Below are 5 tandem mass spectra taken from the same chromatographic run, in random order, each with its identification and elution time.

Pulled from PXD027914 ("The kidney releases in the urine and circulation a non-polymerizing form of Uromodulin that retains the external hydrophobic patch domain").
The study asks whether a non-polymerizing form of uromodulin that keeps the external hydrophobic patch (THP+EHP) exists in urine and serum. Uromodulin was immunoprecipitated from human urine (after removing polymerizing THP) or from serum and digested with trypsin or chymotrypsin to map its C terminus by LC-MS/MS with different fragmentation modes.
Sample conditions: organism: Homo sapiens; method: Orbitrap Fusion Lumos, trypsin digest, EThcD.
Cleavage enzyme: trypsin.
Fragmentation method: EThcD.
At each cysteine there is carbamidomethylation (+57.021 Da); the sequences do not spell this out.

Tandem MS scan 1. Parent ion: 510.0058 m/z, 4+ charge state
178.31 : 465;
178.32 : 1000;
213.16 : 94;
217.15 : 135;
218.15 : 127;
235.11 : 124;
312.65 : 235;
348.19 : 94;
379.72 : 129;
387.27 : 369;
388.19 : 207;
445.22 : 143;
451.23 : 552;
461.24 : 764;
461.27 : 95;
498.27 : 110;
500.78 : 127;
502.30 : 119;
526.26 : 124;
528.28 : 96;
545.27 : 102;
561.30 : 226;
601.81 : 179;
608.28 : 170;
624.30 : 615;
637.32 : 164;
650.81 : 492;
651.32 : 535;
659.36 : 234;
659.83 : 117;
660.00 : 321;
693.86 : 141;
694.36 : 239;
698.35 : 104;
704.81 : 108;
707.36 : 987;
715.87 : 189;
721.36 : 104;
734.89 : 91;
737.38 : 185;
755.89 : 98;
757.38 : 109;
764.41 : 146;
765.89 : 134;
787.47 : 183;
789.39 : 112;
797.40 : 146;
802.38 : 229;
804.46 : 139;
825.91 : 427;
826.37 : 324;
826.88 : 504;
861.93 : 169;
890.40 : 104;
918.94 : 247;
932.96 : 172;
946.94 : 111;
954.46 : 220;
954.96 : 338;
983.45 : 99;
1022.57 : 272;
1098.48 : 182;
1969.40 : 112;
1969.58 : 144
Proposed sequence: KIQDKYFDFDIYGADAK
Conf.: 99%
Peak identities:
178.31 : 465 "n/a";
178.32 : 1000 "n/a";
213.16 : 94 "n/a";
217.15 : 135 "n/a";
218.15 : 127 "y2";
235.11 : 124 "n/a";
312.65 : 235 "y6 2+";
348.19 : 94 "n/a";
379.72 : 129 "n/a";
387.27 : 369 "c3";
388.19 : 207 "z4";
445.22 : 143 "z5";
451.23 : 552 "n/a";
461.24 : 764 "y5";
461.27 : 95 "n/a";
498.27 : 110 "n/a";
500.78 : 127 "n/a";
502.30 : 119 "c4";
526.26 : 124 "b12 3+";
528.28 : 96 "c8 2+";
545.27 : 102 "b13 3+";
561.30 : 226 "n/a";
601.81 : 179 "c9 2+";
608.28 : 170 "z6";
624.30 : 615 "y6";
637.32 : 164 "n/a";
650.81 : 492 "b10 2+";
651.32 : 535 "b10 2+ iso1";
659.36 : 234 "n/a";
659.83 : 117 "n/a";
660.00 : 321 "n/a";
693.86 : 141 "n/a";
694.36 : 239 "n/a";
698.35 : 104 "b11-H2O 2+";
704.81 : 108 "z12 2+";
707.36 : 987 "b11 2+";
715.87 : 189 "c11 2+";
721.36 : 104 "z7";
734.89 : 91 "n/a";
737.38 : 185 "y7";
755.89 : 98 "n/a";
757.38 : 109 "n/a";
764.41 : 146 "n/a";
765.89 : 134 "n/a";
787.47 : 183 "n/a";
789.39 : 112 "n/a";
797.40 : 146 "c12 2+";
802.38 : 229 "n/a";
804.46 : 139 "n/a";
825.91 : 427 "c13 2+";
826.37 : 324 "z14 2+";
826.88 : 504 "z14 2+ iso1";
861.93 : 169 "n/a";
890.40 : 104 "z15 2+";
918.94 : 247 "c15 2+";
932.96 : 172 "n/a";
946.94 : 111 "z16 2+";
954.46 : 220 "c16 2+";
954.96 : 338 "y16 2+";
983.45 : 99 "z9";
1022.57 : 272 "n/a";
1098.48 : 182 "z10";
1969.40 : 112 "n/a";
1969.58 : 144 "n/a"
Eluted at 85.3 min

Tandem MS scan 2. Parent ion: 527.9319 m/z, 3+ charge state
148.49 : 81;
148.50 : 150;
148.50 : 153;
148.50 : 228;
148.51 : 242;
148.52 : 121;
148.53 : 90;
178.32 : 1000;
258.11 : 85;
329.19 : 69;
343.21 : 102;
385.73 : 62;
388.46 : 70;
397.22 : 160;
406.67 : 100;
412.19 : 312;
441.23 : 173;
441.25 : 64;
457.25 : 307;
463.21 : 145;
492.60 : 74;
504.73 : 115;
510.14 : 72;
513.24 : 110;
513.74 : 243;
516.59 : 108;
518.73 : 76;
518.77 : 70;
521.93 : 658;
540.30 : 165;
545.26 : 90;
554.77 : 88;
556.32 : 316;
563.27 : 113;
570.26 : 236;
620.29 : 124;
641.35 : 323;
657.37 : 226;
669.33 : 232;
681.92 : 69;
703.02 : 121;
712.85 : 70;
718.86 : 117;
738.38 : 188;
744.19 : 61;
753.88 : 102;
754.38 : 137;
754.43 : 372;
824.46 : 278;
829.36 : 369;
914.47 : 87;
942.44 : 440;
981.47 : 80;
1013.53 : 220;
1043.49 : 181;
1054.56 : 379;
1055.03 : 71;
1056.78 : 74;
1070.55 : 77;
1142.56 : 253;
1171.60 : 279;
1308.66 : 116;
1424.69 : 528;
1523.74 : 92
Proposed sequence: EQHTGVCLTVNPAR
Conf.: 99%
Peak identities:
148.49 : 81 "n/a";
148.50 : 150 "n/a";
148.50 : 153 "n/a";
148.50 : 228 "n/a";
148.51 : 242 "n/a";
148.52 : 121 "n/a";
148.53 : 90 "n/a";
178.32 : 1000 "n/a";
258.11 : 85 "b2";
329.19 : 69 "y6 2+";
343.21 : 102 "y3";
385.73 : 62 "y7 2+";
388.46 : 70 "n/a";
397.22 : 160 "n/a";
406.67 : 100 "b7 2+";
412.19 : 312 "c3";
441.23 : 173 "z4";
441.25 : 64 "n/a";
457.25 : 307 "y4";
463.21 : 145 "b8 2+";
492.60 : 74 "n/a";
504.73 : 115 "b9-H2O 2+";
510.14 : 72 "n/a";
513.24 : 110 "c4";
513.74 : 243 "b9 2+";
516.59 : 108 "n/a";
518.73 : 76 "n/a";
518.77 : 70 "n/a";
521.93 : 658 "precursor-H2O 3+";
540.30 : 165 "z5";
545.26 : 90 "n/a";
554.77 : 88 "n/a";
556.32 : 316 "y5";
563.27 : 113 "b10 2+";
570.26 : 236 "c5";
620.29 : 124 "b11 2+";
641.35 : 323 "z6";
657.37 : 226 "y6";
669.33 : 232 "c6";
681.92 : 69 "n/a";
703.02 : 121 "n/a";
712.85 : 70 "c13 2+";
718.86 : 117 "z13 2+";
738.38 : 188 "n/a";
744.19 : 61 "n/a";
753.88 : 102 "n/a";
754.38 : 137 "n/a";
754.43 : 372 "z7";
824.46 : 278 "n/a";
829.36 : 369 "c7";
914.47 : 87 "z8";
942.44 : 440 "c8";
981.47 : 80 "n/a";
1013.53 : 220 "z9";
1043.49 : 181 "c9";
1054.56 : 379 "n/a";
1055.03 : 71 "n/a";
1056.78 : 74 "n/a";
1070.55 : 77 "z10";
1142.56 : 253 "c10";
1171.60 : 279 "z11";
1308.66 : 116 "z12";
1424.69 : 528 "c13";
1523.74 : 92 "n/a"
Eluted at 38.1 min

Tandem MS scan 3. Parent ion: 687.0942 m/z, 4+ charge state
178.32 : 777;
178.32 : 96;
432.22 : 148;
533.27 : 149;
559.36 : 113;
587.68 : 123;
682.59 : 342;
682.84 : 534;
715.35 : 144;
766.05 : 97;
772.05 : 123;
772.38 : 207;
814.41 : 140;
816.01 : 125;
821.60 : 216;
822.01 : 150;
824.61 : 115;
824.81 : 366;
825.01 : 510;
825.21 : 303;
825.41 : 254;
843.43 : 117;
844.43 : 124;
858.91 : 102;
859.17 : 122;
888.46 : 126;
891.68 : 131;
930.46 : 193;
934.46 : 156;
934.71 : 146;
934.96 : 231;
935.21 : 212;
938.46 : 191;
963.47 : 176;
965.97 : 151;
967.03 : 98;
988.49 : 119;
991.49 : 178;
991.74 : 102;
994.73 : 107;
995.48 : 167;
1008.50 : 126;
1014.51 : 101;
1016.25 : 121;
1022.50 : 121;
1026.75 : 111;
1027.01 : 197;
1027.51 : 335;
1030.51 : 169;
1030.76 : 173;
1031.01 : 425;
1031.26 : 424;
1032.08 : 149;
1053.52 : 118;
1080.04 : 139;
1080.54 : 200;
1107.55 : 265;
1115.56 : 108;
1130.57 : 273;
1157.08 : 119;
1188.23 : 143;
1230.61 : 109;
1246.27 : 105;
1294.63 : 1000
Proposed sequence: SNSQVKPETLSEYLAHLPM(ox)TAEQR
Conf.: 98%
Peak identities:
178.32 : 777 "n/a";
178.32 : 96 "n/a";
432.22 : 148 "y3";
533.27 : 149 "c5";
559.36 : 113 "n/a";
587.68 : 123 "n/a";
682.59 : 342 "precursor-H2O 4+";
682.84 : 534 "precursor-NH3 4+";
715.35 : 144 "z12 2+";
766.05 : 97 "n/a";
772.05 : 123 "b21 3+";
772.38 : 207 "b21 3+ iso1";
814.41 : 140 "z21 3+";
816.01 : 125 "n/a";
821.60 : 216 "n/a";
822.01 : 150 "n/a";
824.61 : 115 "n/a";
824.81 : 366 "n/a";
825.01 : 510 "n/a";
825.21 : 303 "n/a";
825.41 : 254 "n/a";
843.43 : 117 "z22 3+";
844.43 : 124 "n/a";
858.91 : 102 "n/a";
859.17 : 122 "n/a";
888.46 : 126 "n/a";
891.68 : 131 "n/a";
930.46 : 193 "z16 2+";
934.46 : 156 "n/a";
934.71 : 146 "n/a";
934.96 : 231 "n/a";
935.21 : 212 "n/a";
938.46 : 191 "y16 2+";
963.47 : 176 "n/a";
965.97 : 151 "n/a";
967.03 : 98 "n/a";
988.49 : 119 "n/a";
991.49 : 178 "n/a";
991.74 : 102 "n/a";
994.73 : 107 "n/a";
995.48 : 167 "n/a";
1008.50 : 126 "n/a";
1014.51 : 101 "n/a";
1016.25 : 121 "n/a";
1022.50 : 121 "n/a";
1026.75 : 111 "n/a";
1027.01 : 197 "n/a";
1027.51 : 335 "n/a";
1030.51 : 169 "n/a";
1030.76 : 173 "n/a";
1031.01 : 425 "n/a";
1031.26 : 424 "n/a";
1032.08 : 149 "n/a";
1053.52 : 118 "n/a";
1080.04 : 139 "c19 2+";
1080.54 : 200 "c19 2+ iso1";
1107.55 : 265 "z19 2+";
1115.56 : 108 "y19 2+";
1130.57 : 273 "c20 2+";
1157.08 : 119 "z20 2+";
1188.23 : 143 "n/a";
1230.61 : 109 "c22 2+";
1246.27 : 105 "n/a";
1294.63 : 1000 "c23 2+"
Eluted at 95.0 min

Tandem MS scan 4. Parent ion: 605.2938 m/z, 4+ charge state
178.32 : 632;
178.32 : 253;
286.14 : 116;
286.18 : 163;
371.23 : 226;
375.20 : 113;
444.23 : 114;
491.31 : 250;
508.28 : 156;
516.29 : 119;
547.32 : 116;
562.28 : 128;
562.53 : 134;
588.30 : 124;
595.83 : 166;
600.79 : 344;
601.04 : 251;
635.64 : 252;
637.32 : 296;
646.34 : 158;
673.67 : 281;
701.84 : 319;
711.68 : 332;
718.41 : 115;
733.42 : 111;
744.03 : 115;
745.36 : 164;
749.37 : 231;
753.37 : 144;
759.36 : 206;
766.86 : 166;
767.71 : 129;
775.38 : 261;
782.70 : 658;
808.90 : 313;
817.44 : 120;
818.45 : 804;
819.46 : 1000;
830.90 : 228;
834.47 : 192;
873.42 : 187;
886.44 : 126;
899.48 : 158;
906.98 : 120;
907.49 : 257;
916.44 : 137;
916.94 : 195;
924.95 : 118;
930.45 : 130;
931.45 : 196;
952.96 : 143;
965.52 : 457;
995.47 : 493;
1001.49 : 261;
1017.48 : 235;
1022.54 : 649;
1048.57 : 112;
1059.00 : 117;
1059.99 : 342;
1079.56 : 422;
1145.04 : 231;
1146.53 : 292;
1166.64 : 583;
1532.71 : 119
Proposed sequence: GDLDLGNLDSEEEKKEAEEVAK
Conf.: 99%
Peak identities:
178.32 : 632 "n/a";
178.32 : 253 "n/a";
286.14 : 116 "b3";
286.18 : 163 "n/a";
371.23 : 226 "n/a";
375.20 : 113 "n/a";
444.23 : 114 "z8 2+";
491.31 : 250 "n/a";
508.28 : 156 "z9 2+";
516.29 : 119 "y9 2+";
547.32 : 116 "n/a";
562.28 : 128 "y20 4+";
562.53 : 134 "y20 4+ iso1";
588.30 : 124 "c6";
595.83 : 166 "n/a";
600.79 : 344 "precursor-H2O 4+";
601.04 : 251 "precursor-NH3 4+";
635.64 : 252 "y17 3+";
637.32 : 296 "z11 2+";
646.34 : 158 "y6";
673.67 : 281 "n/a";
701.84 : 319 "z12 2+";
711.68 : 332 "y19 3+";
718.41 : 115 "n/a";
733.42 : 111 "n/a";
744.03 : 115 "z20 3+";
745.36 : 164 "z13 2+";
749.37 : 231 "y20 3+";
753.37 : 144 "y13 2+";
759.36 : 206 "z7";
766.86 : 166 "c14 2+";
767.71 : 129 "n/a";
775.38 : 261 "y7";
782.70 : 658 "n/a";
808.90 : 313 "n/a";
817.44 : 120 "n/a";
818.45 : 804 "n/a";
819.46 : 1000 "n/a";
830.90 : 228 "c15 2+";
834.47 : 192 "n/a";
873.42 : 187 "n/a";
886.44 : 126 "n/a";
899.48 : 158 "n/a";
906.98 : 120 "n/a";
907.49 : 257 "n/a";
916.44 : 137 "z16 2+";
916.94 : 195 "z16 2+ iso1";
924.95 : 118 "n/a";
930.45 : 130 "c9";
931.45 : 196 "n/a";
952.96 : 143 "y17 2+";
965.52 : 457 "n/a";
995.47 : 493 "c18 2+";
1001.49 : 261 "z18 2+";
1017.48 : 235 "c10";
1022.54 : 649 "n/a";
1048.57 : 112 "n/a";
1059.00 : 117 "z19 2+";
1059.99 : 342 "c19 2+";
1079.56 : 422 "n/a";
1145.04 : 231 "c21 2+";
1146.53 : 292 "c11";
1166.64 : 583 "n/a";
1532.71 : 119 "c14"
Looks chimeric with: LGGFTSVSIATR, charge 2, m/z 604.84; its peaks: b4 375.20, y5 547.32, y7 733.42, y8 834.47
Eluted at 71.1 min

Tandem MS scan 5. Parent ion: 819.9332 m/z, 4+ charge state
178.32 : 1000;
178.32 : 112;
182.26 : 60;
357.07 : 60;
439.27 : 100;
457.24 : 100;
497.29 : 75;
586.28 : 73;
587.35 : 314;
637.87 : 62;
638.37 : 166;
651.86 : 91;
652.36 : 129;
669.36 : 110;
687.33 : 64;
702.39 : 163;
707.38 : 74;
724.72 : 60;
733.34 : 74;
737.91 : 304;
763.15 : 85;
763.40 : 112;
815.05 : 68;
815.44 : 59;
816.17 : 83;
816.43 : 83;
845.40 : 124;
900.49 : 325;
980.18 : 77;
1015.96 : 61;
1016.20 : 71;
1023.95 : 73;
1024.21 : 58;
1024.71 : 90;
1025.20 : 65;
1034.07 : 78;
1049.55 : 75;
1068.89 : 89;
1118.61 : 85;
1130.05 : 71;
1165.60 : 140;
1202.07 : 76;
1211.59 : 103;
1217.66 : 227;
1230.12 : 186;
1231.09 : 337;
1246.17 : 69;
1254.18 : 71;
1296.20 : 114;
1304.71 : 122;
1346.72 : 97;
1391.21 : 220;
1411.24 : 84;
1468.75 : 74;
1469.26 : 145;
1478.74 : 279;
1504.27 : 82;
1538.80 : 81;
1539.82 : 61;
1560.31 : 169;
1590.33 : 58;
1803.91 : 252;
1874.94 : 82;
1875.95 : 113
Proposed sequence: NLPDETTGTPAPAPVEPVAETKPEKPPQPIR
Conf.: 99%
Peak identities:
178.32 : 1000 "n/a";
178.32 : 112 "n/a";
182.26 : 60 "n/a";
357.07 : 60 "n/a";
439.27 : 100 "n/a";
457.24 : 100 "c4";
497.29 : 75 "z4";
586.28 : 73 "c5";
587.35 : 314 "z10 2+";
637.87 : 62 "z11 2+";
638.37 : 166 "n/a";
651.86 : 91 "n/a";
652.36 : 129 "n/a";
669.36 : 110 "n/a";
687.33 : 64 "c6";
702.39 : 163 "z12 2+";
707.38 : 74 "n/a";
724.72 : 60 "n/a";
733.34 : 74 "n/a";
737.91 : 304 "z13 2+";
763.15 : 85 "y29 4+";
763.40 : 112 "y29 4+ iso1";
815.05 : 68 "n/a";
815.44 : 59 "precursor-H2O 4+";
816.17 : 83 "n/a";
816.43 : 83 "n/a";
845.40 : 124 "c8";
900.49 : 325 "z16 2+";
980.18 : 77 "n/a";
1015.96 : 61 "n/a";
1016.20 : 71 "n/a";
1023.95 : 73 "n/a";
1024.21 : 58 "n/a";
1024.71 : 90 "n/a";
1025.20 : 65 "n/a";
1034.07 : 78 "z19 2+";
1049.55 : 75 "z30 3+";
1068.89 : 89 "n/a";
1118.61 : 85 "n/a";
1130.05 : 71 "n/a";
1165.60 : 140 "c23 2+";
1202.07 : 76 "n/a";
1211.59 : 103 "c12";
1217.66 : 227 "n/a";
1230.12 : 186 "c24 2+";
1231.09 : 337 "n/a";
1246.17 : 69 "n/a";
1254.18 : 71 "n/a";
1296.20 : 114 "z25 2+";
1304.71 : 122 "n/a";
1346.72 : 97 "z26 2+";
1391.21 : 220 "c27 2+";
1411.24 : 84 "z27 2+";
1468.75 : 74 "z28 2+";
1469.26 : 145 "z28 2+ iso1";
1478.74 : 279 "c15";
1504.27 : 82 "n/a";
1538.80 : 81 "n/a";
1539.82 : 61 "n/a";
1560.31 : 169 "c30 2+";
1590.33 : 58 "n/a";
1803.91 : 252 "c18";
1874.94 : 82 "c19";
1875.95 : 113 "c19 iso1"
Eluted at 70.8 min